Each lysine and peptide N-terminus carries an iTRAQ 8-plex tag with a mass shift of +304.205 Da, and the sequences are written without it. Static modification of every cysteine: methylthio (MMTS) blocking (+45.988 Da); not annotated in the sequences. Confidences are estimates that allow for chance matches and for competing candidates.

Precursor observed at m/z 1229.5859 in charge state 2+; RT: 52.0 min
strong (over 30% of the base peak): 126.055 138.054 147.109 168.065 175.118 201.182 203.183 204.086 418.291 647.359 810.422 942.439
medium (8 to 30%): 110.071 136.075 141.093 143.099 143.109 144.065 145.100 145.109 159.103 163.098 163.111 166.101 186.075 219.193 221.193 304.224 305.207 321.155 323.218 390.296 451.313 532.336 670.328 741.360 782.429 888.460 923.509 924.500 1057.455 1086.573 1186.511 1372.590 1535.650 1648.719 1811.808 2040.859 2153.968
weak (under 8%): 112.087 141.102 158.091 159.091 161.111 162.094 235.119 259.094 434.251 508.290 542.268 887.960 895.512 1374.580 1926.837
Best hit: LNDYLYWEDSNAGAGFYR
Estimated confidence: 99%
PTMs: only the fixed ones
Molecular formula: C106[13C]7H156N27[15N]O34
Error: +1.2 ppm
Share of listed intensity explained: 42%
Backbone bonds with an ion: 13 of 17
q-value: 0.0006
Ions assigned:
| m/z | ion |
|---|---|
| 112.087 | imm. R-17 |
| 136.075 | imm. Y |
| 158.091 | y1-17 |
| 159.091 | imm. W |
| 175.118 | y1 |
| 321.155 | y2-17 |
| 390.296 | a1 |
| 418.291 | b1 |
| 532.336 | b2 |
| 542.268 | y4 |
| 647.359 | b3 |
| 670.328 | y6 |
| 741.360 | y7 |
| 782.429 | a4 |
| 810.422 | b4 |
| 895.512 | a5 |
| 923.509 | b5 |
| 942.439 | y9 |
| 1057.455 | y10 |
| 1086.573 | b6 |
| 1186.511 | y11 |
| 1372.590 | y12 |
| 1535.650 | y13 |
| 1648.719 | y14 |
| 1811.808 | y15 |
| 1926.837 | y16 |
| 2040.859 | y17 |

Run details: organism=Trichinella pseudospiralis. Sample details: material: excretory-secretory products of muscle larvae; time: muscle larva stage; isolates mixed: USA, Australia, Russia (2 channels each). Digestion protease: trypsin. Instrument used: Q Exactive.